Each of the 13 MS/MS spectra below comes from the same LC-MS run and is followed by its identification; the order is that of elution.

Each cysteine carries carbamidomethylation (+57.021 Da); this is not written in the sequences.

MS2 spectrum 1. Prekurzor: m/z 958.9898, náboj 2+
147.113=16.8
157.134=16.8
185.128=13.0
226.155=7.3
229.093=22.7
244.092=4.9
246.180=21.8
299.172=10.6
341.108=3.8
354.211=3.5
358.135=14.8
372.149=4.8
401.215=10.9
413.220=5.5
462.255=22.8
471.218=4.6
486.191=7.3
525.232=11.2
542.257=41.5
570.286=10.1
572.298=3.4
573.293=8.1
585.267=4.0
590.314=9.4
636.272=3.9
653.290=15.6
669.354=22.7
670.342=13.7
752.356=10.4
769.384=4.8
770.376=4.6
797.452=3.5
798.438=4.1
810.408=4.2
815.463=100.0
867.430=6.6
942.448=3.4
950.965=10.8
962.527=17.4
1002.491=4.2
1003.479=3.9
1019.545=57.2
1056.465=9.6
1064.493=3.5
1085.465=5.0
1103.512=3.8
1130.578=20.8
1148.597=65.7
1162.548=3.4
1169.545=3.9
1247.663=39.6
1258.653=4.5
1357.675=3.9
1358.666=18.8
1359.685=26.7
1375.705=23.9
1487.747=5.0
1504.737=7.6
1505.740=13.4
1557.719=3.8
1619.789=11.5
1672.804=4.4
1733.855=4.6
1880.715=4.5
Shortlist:
1. AINNEQVEGFPKQSEVK | firm
Identified fragments:
  147.11 y(1)
  246.18 y(2)
  462.26 y(4)
  590.31 y(5)
  815.46 y(7)
  962.53 y(8)
  1019.55 y(9)
  1148.60 y(10)
  1247.66 y(11)
  1375.71 y(12)
  185.13 b(2)
  299.17 b(3)
  413.22 b(4)
  542.26 b(5)
  769.38 b(7)
  572.30 y(5)-H2O
  573.29 y(5)-NH3
  797.45 y(7)-H2O
  798.44 y(7)-NH3
  1130.58 y(10)-H2O
  1487.75 y(13)-NH3
  525.23 b(5)-NH3
  653.29 b(6)-NH3
  752.36 b(7)-NH3
  157.13 a(2)
  226.16 internal PK
  229.09 internal NN
  244.09 internal NE
  354.21 internal PKQ
  358.14 internal NNE
  372.15 internal NEQ
  471.22 internal INNE
  486.19 internal NNEQ
  570.29 internal PKQSE
  669.35 internal PKQSEV

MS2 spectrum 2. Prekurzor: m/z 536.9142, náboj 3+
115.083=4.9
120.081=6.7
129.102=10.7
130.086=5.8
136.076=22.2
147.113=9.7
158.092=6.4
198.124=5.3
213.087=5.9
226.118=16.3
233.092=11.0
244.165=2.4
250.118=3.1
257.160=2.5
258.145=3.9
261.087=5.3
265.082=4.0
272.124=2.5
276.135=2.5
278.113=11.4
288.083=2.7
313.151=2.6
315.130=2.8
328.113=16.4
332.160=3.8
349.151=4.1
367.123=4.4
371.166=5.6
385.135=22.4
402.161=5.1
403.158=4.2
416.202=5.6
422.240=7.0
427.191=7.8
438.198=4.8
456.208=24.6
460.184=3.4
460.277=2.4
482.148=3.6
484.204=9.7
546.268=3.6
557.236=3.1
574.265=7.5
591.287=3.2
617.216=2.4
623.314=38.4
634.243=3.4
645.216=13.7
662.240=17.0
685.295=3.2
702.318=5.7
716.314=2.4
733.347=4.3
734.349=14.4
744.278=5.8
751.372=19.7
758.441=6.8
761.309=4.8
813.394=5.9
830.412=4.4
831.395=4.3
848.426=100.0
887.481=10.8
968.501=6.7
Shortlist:
1. YNPDDGVPQSNFQK | firm
Identified fragments:
  147.11 y(1)
  422.24 y(3)
  623.31 y(5)
  751.37 y(6)
  848.43 y(7)
  278.11 b(2)
  662.24 b(6)
  761.31 b(7)
  129.10 y(1)-H2O
  130.09 y(1)-NH3
  257.16 y(2)-H2O
  258.15 y(2)-NH3
  734.35 y(6)-NH3
  830.41 y(7)-H2O
  831.40 y(7)-NH3
  416.20 y(7)-NH3^2
  261.09 b(2)-NH3
  645.22 b(6)-NH3
  744.28 b(7)-NH3
  250.12 a(2)
  634.24 a(6)
  198.12 internal PQ-CO
  213.09 internal PD
  226.12 internal PQ
  272.12 internal DGV
  276.14 internal FQ
  288.08 internal DDG
  313.15 internal PQS
  328.11 internal PDD
  349.15 internal SNF
  385.14 internal PDDG
  427.19 internal PQSN
  484.20 internal PDDGV
  574.27 internal PQSNF
  702.32 internal PQSNFQ
  120.08 imm F
  136.08 imm Y

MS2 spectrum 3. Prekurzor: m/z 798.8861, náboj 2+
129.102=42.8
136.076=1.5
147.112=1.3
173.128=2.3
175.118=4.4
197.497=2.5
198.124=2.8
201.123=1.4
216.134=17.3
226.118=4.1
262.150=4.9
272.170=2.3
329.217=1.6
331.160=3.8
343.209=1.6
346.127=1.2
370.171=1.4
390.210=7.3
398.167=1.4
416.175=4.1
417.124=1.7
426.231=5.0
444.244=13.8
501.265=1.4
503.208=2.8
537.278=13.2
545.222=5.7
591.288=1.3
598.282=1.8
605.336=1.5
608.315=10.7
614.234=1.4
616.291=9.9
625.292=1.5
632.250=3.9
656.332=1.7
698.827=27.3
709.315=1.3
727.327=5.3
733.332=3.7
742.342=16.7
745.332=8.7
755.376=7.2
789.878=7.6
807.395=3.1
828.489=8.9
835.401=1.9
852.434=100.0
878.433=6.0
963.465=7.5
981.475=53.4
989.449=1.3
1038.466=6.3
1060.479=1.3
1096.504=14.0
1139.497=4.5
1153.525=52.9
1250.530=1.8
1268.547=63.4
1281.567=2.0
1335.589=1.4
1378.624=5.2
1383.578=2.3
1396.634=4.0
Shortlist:
1. LSKDGDEPFAFQSR | firm
Identified fragments:
  175.12 y(1)
  262.15 y(2)
  390.21 y(3)
  537.28 y(4)
  608.32 y(5)
  755.38 y(6)
  852.43 y(7)
  981.48 y(8)
  1096.50 y(9)
  1153.53 y(10)
  1268.55 y(11)
  1396.63 y(12)
  698.83 y(12)^2
  742.34 y(13)^2
  201.12 b(2)
  329.22 b(3)
  444.24 b(4)
  501.27 b(5)
  616.29 b(6)
  745.33 b(7)
  989.45 b(9)
  591.29 y(5)-NH3
  835.40 y(7)-NH3
  963.47 y(8)-H2O
  1250.53 y(11)-H2O
  1378.62 y(12)-H2O
  733.33 y(13)-H2O^2
  426.23 b(4)-H2O
  598.28 b(6)-H2O
  727.33 b(7)-H2O
  173.13 a(2)
  789.88 precursor-H2O^2
  198.12 internal SK-H2O
  216.13 internal SK
  331.16 internal SKD
  416.18 internal KDGD
  417.12 internal DGDE
Likely interfering peptide: LTDETCASDYVAPR/2 at m/z 799.36, with y(2) 272.17, y(3) 343.21, y(5) 605.34, y(7) 807.40, y(8) 878.43, y(9) 1038.47, y(12) 1383.58

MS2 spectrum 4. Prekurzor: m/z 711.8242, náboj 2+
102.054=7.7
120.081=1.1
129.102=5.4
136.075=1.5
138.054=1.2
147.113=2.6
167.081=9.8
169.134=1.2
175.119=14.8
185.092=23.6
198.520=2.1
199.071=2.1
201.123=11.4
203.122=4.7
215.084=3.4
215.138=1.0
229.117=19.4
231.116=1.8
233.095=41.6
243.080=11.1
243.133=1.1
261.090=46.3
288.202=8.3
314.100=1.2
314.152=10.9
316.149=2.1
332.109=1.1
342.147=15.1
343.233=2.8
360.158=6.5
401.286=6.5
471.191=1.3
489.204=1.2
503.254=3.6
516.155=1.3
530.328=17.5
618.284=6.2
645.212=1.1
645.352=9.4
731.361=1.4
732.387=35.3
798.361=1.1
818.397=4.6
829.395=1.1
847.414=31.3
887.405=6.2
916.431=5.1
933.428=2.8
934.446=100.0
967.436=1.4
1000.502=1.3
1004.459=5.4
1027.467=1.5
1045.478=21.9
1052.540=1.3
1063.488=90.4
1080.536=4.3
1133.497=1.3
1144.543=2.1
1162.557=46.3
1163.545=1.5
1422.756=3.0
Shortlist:
1. EMVESDSDEILR | firm
Identified fragments:
  175.12 y(1)
  288.20 y(2)
  401.29 y(3)
  530.33 y(4)
  645.35 y(5)
  732.39 y(6)
  847.41 y(7)
  934.45 y(8)
  1063.49 y(9)
  1162.56 y(10)
  261.09 b(2)
  360.16 b(3)
  489.20 b(4)
  916.43 y(8)-H2O
  1045.48 y(9)-H2O
  1144.54 y(10)-H2O
  243.08 b(2)-H2O
  342.15 b(3)-H2O
  471.19 b(4)-H2O
  102.05 a(1)
  233.10 a(2)
  201.12 internal VE-CO
  203.12 internal MV-CO
  215.14 internal EI-CO
  229.12 internal VE
  231.12 internal MV
  243.13 internal EI
  314.10 internal ESD-H2O
  316.15 internal VES
  332.11 internal ESD

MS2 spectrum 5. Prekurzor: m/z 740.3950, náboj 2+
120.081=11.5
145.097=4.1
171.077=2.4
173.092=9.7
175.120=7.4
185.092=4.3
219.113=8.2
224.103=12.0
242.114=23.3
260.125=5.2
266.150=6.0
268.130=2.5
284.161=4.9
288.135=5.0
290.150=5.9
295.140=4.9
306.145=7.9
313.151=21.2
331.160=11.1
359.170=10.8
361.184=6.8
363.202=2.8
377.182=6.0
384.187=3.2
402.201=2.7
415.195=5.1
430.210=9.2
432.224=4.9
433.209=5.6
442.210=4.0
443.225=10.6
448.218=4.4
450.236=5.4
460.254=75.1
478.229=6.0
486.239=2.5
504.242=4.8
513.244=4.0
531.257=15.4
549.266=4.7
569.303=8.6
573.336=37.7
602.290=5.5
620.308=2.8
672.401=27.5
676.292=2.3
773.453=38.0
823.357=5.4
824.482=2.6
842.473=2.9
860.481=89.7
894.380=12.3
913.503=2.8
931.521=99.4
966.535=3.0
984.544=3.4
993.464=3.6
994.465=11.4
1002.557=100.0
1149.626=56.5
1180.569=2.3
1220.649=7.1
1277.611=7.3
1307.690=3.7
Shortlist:
1. ATSAFAASTVLPSTR | firm
Identified fragments:
  175.12 y(1)
  363.20 y(3)
  460.25 y(4)
  573.34 y(5)
  672.40 y(6)
  773.45 y(7)
  860.48 y(8)
  931.52 y(9)
  1002.56 y(10)
  1149.63 y(11)
  1220.65 y(12)
  1307.69 y(13)
  173.09 b(2)
  260.13 b(3)
  331.16 b(4)
  478.23 b(5)
  549.27 b(6)
  620.31 b(7)
  443.23 y(4)-NH3
  842.47 y(8)-H2O
  913.50 y(9)-H2O
  984.54 y(10)-H2O
  242.11 b(3)-H2O
  313.15 b(4)-H2O
  531.26 b(6)-H2O
  602.29 b(7)-H2O
  145.10 a(2)
  450.24 a(5)
  185.09 internal PS
  219.11 internal AF
  288.14 internal SAF-H2O
  290.15 internal AFA
  306.15 internal SAF
  377.18 internal SAFA
  120.08 imm F
Likely interfering peptide: TTPSVVAFAEDGER/2 at m/z 739.86, with y(3) 361.18, y(6) 676.29, y(7) 823.36, y(9) 993.46

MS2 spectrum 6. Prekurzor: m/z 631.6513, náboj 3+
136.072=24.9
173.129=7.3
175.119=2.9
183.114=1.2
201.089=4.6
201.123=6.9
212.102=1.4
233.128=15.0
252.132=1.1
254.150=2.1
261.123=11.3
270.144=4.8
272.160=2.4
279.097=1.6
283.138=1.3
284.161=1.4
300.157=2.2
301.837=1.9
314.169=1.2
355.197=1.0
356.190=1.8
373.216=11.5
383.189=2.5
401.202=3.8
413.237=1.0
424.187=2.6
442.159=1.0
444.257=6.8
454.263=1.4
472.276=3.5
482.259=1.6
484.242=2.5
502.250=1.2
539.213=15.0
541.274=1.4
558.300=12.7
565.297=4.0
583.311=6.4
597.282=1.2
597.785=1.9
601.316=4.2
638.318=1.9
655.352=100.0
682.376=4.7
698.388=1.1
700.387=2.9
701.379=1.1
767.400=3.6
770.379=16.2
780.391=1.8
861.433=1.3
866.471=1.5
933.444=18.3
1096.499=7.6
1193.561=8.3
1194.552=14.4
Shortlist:
1. VTSLAEVPYYDPNAPTR | firm
Identified fragments:
  175.12 y(1)
  373.22 y(3)
  444.26 y(4)
  558.30 y(5)
  655.35 y(6)
  770.38 y(7)
  933.44 y(8)
  1096.50 y(9)
  1193.56 y(10)
  597.28 y(10)^2
  201.12 b(2)
  472.28 b(5)
  601.32 b(6)
  700.39 b(7)
  356.19 y(3)-NH3
  541.27 y(5)-NH3
  638.32 y(6)-NH3
  183.11 b(2)-H2O
  270.14 b(3)-H2O
  454.26 b(5)-H2O
  583.31 b(6)-H2O
  682.38 b(7)-H2O
  173.13 a(2)
  201.09 internal AE
  212.10 internal PN
  233.13 internal PY-CO
  254.15 internal SLA-H2O
  261.12 internal PY
  272.16 internal SLA
  279.10 internal YD
  283.14 internal PNA
  300.16 internal AEV
  314.17 internal LAE
  401.20 internal SLAE
  413.24 internal LAEV
  424.19 internal PYY
  442.16 internal YYD
  539.21 internal PYYD

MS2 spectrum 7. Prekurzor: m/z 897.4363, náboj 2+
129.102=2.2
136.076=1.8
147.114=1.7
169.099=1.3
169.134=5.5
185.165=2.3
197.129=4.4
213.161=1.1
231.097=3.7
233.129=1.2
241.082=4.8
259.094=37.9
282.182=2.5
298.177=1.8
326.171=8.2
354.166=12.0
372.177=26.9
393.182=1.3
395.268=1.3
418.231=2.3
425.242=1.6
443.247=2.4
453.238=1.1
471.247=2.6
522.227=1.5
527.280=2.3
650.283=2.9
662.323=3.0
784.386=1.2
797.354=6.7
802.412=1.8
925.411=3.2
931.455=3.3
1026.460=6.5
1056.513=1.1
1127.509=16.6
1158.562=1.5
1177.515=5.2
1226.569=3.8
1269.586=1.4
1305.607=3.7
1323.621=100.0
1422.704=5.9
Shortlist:
1. EEIVPVTTQFQEMDK | firm
Identified fragments:
  147.11 y(1)
  393.18 y(3)
  522.23 y(4)
  650.28 y(5)
  797.35 y(6)
  925.41 y(7)
  1026.46 y(8)
  1127.51 y(9)
  1226.57 y(10)
  1323.62 y(11)
  662.32 y(11)^2
  1422.70 y(12)
  259.09 b(2)
  372.18 b(3)
  471.25 b(4)
  129.10 y(1)-H2O
  1305.61 y(11)-H2O
  241.08 b(2)-H2O
  354.17 b(3)-H2O
  453.24 b(4)-H2O
  231.10 a(2)
  169.13 internal VP-CO
  185.17 internal IV-CO
  197.13 internal VP
  213.16 internal IV
  298.18 internal PVT

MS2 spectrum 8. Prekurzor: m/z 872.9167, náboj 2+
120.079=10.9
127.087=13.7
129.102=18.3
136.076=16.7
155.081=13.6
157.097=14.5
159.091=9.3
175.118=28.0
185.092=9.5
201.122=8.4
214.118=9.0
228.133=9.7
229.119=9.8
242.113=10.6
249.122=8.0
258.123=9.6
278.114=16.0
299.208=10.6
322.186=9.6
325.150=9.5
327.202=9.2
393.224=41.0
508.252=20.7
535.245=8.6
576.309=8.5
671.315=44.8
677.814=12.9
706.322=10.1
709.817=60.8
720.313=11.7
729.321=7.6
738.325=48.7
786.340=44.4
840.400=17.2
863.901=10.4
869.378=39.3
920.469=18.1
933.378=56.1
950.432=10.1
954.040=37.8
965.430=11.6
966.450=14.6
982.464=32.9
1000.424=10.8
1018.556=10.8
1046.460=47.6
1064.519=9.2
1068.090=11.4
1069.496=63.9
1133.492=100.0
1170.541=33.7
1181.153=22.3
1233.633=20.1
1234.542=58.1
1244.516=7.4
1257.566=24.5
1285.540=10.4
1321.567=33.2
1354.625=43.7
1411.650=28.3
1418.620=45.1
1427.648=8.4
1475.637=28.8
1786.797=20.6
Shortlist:
1. VGLGPSTSLM(+15.99)DYDAFR | firm
Identified fragments:
  175.12 y(1)
  322.19 y(2)
  393.22 y(3)
  508.25 y(4)
  671.32 y(5)
  786.34 y(6)
  933.38 y(7)
  1046.46 y(8)
  1133.49 y(9)
  1234.54 y(10)
  1321.57 y(11)
  1418.62 y(12)
  709.82 y(12)^2
  1475.64 y(13)
  738.33 y(13)^2
  157.10 b(2)
  327.20 b(4)
  869.38 y(7)-CH4SO
  982.46 y(8)-CH4SO
  1069.50 y(9)-CH4SO
  1170.54 y(10)-CH4SO
  1257.57 y(11)-CH4SO
  1354.63 y(12)-CH4SO
  677.81 y(12)-CH4SO^2
  1411.65 y(13)-CH4SO
  706.32 y(13)-CH4SO^2
  729.32 y(13)-H2O^2
  129.10 a(2)
  299.21 a(4)
  863.90 precursor-H2O^2
  127.09 internal GP-CO
  155.08 internal GP
  185.09 internal PS
  201.12 internal SL
  228.13 internal GLG
  242.11 internal GPS
  120.08 imm F
  136.08 imm Y

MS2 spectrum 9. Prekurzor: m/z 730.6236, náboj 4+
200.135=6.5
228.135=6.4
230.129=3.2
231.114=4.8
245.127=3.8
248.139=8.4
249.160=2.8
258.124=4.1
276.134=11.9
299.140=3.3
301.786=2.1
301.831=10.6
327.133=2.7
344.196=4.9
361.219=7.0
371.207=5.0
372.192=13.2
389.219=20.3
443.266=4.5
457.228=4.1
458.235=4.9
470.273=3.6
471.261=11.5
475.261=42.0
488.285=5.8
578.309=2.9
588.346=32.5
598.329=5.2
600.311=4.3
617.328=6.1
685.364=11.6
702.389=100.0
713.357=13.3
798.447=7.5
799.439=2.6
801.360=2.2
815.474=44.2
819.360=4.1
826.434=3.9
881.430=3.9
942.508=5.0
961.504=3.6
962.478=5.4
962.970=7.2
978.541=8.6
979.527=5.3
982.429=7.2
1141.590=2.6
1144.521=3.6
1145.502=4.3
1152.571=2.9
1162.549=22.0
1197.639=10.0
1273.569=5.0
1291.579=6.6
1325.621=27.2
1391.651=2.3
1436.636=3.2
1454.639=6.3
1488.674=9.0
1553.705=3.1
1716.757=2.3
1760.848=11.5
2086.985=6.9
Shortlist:
1. QFLVEPFVPHPQETEYYININSVR | good
Identified fragments:
  361.22 y(3)
  475.26 y(4)
  588.35 y(5)
  702.39 y(6)
  815.47 y(7)
  978.54 y(8)
  1141.59 y(9)
  276.13 b(2)
  389.22 b(3)
  488.29 b(4)
  617.33 b(5)
  344.20 y(3)-NH3
  458.24 y(4)-NH3
  685.36 y(6)-NH3
  798.45 y(7)-NH3
  961.50 y(8)-NH3
  258.12 b(2)-H2O
  371.21 b(3)-H2O
  372.19 b(3)-NH3
  470.27 b(4)-H2O
  471.26 b(4)-NH3
  942.51 b(8)-H2O
  1760.85 b(15)-H2O
  881.43 b(15)-NH3^2
  2086.99 b(17)-H2O
  248.14 a(2)
  228.14 internal IN
  245.13 internal PF
  299.14 internal YY-CO
  327.13 internal YY
  578.31 internal PFVPH

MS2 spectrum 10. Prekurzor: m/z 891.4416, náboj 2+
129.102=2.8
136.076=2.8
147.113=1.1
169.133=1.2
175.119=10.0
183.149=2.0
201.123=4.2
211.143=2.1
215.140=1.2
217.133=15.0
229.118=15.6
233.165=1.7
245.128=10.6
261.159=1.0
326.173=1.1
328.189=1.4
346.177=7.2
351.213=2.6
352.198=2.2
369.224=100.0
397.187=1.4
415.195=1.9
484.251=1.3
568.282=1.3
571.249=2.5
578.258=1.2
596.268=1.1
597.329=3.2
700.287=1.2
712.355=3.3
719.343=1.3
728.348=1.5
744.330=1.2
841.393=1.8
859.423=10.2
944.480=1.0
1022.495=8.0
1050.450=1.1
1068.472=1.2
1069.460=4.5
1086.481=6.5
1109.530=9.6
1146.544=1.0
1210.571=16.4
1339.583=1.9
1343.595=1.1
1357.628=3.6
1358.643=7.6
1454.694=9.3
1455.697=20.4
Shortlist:
1. IDVPFTSYFDLDPPR | firm
Identified fragments:
  175.12 y(1)
  369.22 y(3)
  484.25 y(4)
  597.33 y(5)
  712.36 y(6)
  859.42 y(7)
  1022.50 y(8)
  1109.53 y(9)
  1210.57 y(10)
  1357.63 y(11)
  1454.69 y(12)
  229.12 b(2)
  328.19 b(3)
  351.21 y(3)-H2O
  352.20 y(3)-NH3
  719.34 y(12)-NH3^2
  201.12 a(2)
  217.13 internal PF-CO
  245.13 internal PF
  326.17 internal LDP
  346.18 internal PFT
  596.27 internal PFTSY
  136.08 imm Y

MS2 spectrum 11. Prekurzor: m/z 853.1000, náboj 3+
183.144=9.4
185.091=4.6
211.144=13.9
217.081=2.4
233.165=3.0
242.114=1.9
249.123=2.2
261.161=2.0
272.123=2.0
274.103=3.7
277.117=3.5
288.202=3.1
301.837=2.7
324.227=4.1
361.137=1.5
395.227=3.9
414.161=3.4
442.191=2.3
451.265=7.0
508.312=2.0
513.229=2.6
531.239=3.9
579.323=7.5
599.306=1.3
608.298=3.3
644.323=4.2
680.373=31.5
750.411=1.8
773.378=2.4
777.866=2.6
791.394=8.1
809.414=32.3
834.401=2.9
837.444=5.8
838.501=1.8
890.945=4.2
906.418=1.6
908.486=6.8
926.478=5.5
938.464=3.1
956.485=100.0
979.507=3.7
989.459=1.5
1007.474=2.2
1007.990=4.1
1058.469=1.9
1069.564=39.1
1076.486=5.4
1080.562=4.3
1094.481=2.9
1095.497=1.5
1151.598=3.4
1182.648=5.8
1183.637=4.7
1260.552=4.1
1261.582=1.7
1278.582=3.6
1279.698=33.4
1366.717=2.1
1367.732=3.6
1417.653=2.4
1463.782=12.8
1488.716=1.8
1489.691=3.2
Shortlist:
1. ASTGDVLFDTSPSPLIFETQYLR | firm
Identified fragments:
  288.20 y(2)
  451.27 y(3)
  579.32 y(4)
  680.37 y(5)
  809.41 y(6)
  956.49 y(7)
  1069.56 y(8)
  1182.65 y(9)
  1279.70 y(10)
  1463.78 y(12)
  531.24 b(6)
  644.32 b(7)
  791.39 b(8)
  906.42 b(9)
  1007.47 b(10)
  1278.58 b(13)
  1488.72 b(15)
  938.46 y(7)-H2O
  242.11 b(3)-H2O
  414.16 b(5)-H2O
  513.23 b(6)-H2O
  773.38 b(8)-H2O
  989.46 b(10)-H2O
  1076.49 b(11)-H2O
  185.09 internal SP
  211.14 internal PL
  217.08 internal DT
  233.17 internal LF-CO
  249.12 internal FE-CO
  261.16 internal LF
  272.12 internal GDV
  274.10 internal TGD
  277.12 internal FE
  324.23 internal PLI
  361.14 internal STGD
  395.23 internal PSPL
  508.31 internal PSPLI
Likely interfering peptide: AALTTALTLGTETYATAASFLNTQK/3 at m/z 853.45, with y(6) 750.41, y(7) 837.44, y(8) 908.49, y(10) 1080.56, y(11) 1151.60

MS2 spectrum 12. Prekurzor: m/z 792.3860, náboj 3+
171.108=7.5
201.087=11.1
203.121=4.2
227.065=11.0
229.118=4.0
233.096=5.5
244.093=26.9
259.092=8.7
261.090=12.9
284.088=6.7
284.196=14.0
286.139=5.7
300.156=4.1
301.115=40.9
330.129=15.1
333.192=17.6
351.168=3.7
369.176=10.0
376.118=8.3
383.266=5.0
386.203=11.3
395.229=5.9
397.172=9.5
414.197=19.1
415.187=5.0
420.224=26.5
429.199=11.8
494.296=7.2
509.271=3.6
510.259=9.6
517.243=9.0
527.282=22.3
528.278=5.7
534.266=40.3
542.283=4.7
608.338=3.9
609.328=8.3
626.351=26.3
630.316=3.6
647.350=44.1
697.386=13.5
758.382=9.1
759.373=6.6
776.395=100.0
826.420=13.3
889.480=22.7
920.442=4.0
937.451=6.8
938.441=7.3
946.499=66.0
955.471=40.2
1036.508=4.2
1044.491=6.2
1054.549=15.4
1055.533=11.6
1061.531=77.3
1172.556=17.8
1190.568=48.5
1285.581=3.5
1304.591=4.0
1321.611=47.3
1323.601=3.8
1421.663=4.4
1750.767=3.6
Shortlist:
1. DQGLLVAEEVMEDGIELNSWK | firm
Identified fragments:
  333.19 y(2)
  420.22 y(3)
  534.27 y(4)
  647.35 y(5)
  776.40 y(6)
  889.48 y(7)
  946.50 y(8)
  1061.53 y(9)
  1190.57 y(10)
  1321.61 y(11)
  244.09 b(2)
  301.12 b(3)
  414.20 b(4)
  527.28 b(5)
  626.35 b(6)
  697.39 b(7)
  955.47 b(9)
  1054.55 b(10)
  517.24 y(4)-NH3
  758.38 y(6)-H2O
  759.37 y(6)-NH3
  1044.49 y(9)-NH3
  1172.56 y(10)-H2O
  1304.59 y(11)-NH3
  227.07 b(2)-NH3
  284.09 b(3)-NH3
  397.17 b(4)-NH3
  509.27 b(5)-H2O
  510.26 b(5)-NH3
  608.34 b(6)-H2O
  609.33 b(6)-NH3
  938.44 b(9)-NH3
  386.20 a(4)
  201.09 internal AE
  229.12 internal EV
  233.10 internal ME-CO
  259.09 internal EE
  261.09 internal ME
  284.20 internal GLL
  286.14 internal DGI
  300.16 internal VAE
  330.13 internal AEE
  376.12 internal MED
  383.27 internal GLLV
  429.20 internal VAEE

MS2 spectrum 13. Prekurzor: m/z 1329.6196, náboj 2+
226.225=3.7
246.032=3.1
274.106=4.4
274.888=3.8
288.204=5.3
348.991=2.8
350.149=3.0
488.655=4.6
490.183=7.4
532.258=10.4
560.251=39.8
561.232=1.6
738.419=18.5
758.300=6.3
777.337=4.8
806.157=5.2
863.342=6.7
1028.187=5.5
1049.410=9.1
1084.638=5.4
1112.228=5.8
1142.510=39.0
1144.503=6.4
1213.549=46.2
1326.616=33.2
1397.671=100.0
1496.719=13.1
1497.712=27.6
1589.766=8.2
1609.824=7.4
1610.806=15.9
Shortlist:
1. (-17.03)-QVYWSESGELVALACEDSTYVLR | good
Identified fragments:
  288.20 y(2)
  738.42 y(6)
  1142.51 y(9)
  1213.55 y(10)
  1326.62 y(11)
  1397.67 y(12)
  1496.72 y(13)
  1609.82 y(14)
  560.25 b(4)
  863.34 b(7)
  1049.41 b(9)
  758.30 b(6)-H2O
  1144.50 b(10)-H2O
  532.26 a(4)
  350.15 internal YW

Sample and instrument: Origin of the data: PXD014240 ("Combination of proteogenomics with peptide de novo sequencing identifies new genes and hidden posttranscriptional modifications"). Species: Sordaria macrospora. Sample details: strain: R19027 (wild type); genotype: wild type; genome: PRJNA391581; material: mycelium; time: 7 days; medium: BMM liquid medium; method: trypsin digestion, pH 8. The proteins had been digested by trypsin.